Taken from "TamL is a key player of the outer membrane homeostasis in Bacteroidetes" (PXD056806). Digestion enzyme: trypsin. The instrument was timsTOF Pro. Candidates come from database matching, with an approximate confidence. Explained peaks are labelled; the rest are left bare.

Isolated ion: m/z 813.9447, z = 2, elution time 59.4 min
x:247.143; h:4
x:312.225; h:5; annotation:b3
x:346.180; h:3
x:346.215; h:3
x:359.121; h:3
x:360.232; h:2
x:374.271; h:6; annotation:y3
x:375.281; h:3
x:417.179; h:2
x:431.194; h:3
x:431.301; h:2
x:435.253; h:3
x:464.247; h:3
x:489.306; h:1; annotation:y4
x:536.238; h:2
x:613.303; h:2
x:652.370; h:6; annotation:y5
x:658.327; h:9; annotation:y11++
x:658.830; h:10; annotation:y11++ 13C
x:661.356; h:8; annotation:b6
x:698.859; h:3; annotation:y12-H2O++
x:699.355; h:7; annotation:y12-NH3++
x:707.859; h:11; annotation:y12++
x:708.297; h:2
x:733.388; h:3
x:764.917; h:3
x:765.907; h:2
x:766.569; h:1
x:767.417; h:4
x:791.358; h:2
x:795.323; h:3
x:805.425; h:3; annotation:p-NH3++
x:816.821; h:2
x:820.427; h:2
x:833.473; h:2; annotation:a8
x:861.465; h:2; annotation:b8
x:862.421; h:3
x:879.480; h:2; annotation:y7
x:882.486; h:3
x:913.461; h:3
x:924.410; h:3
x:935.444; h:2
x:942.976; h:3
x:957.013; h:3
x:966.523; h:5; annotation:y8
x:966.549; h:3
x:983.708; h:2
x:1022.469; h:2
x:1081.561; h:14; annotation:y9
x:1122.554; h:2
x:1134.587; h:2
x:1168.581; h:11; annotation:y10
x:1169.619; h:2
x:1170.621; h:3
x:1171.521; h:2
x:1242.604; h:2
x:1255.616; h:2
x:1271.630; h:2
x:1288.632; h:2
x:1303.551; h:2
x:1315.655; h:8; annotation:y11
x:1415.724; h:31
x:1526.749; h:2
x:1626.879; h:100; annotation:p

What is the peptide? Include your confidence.
  VIVFSDSLNYDKVK, probability 99%